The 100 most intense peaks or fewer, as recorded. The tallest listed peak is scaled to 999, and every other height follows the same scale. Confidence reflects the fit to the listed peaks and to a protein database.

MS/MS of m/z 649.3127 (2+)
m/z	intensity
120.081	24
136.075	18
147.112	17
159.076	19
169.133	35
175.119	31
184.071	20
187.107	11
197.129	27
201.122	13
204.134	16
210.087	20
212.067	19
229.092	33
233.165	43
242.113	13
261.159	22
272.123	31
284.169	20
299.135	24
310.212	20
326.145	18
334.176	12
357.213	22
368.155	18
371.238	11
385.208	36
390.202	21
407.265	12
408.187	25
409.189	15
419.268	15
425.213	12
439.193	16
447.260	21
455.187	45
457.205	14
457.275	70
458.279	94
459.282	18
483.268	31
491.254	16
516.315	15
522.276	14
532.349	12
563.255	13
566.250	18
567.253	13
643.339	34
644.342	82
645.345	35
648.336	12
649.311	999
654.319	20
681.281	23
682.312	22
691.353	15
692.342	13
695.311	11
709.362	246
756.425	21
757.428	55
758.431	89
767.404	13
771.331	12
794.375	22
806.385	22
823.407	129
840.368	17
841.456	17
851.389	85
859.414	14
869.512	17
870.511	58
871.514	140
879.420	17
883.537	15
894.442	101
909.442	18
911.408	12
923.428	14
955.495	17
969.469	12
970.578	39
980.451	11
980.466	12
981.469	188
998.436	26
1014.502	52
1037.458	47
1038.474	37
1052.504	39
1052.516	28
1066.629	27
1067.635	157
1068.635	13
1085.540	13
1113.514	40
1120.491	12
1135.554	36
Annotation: 147.112 y1 +K, 284.169 y2 +H, 483.268 y4 +AQ, 709.362 y6 +PE, 823.407 y7 +N, 894.442 y8 +A, 981.469 y9 +S, 1052.516 y10 +A, 691.353 y6-H2O, 692.342 y6-NH3, 806.385 y7-NH3, 1135.554 y11-H2O, 299.135 b4-H2O, 457.205 b6-H2O, 649.311 prec++, 563.255 int. PEAQH
Sequence: GSTASANPEAQHK
Posterior probability: 0.99
Modified residues: none
Chemical formula: C52H84N18O21
Mass error: +3.9 ppm
Share of listed intensity explained: 44%
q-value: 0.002
Precursor neutral mass: 1296.611 Da
Specificity: one end was not made by the enzyme

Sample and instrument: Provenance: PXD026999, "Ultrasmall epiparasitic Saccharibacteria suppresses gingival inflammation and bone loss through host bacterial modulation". The sample under study is from Schaalia odontolytica. Sample conditions: material: cell wall; medium: brain heart infusion (BHI) broth; time: 24 h growth; extract: mutanolysin-released cell wall proteins. Protein cleavage by trypsin. The instrument was Orbitrap Fusion.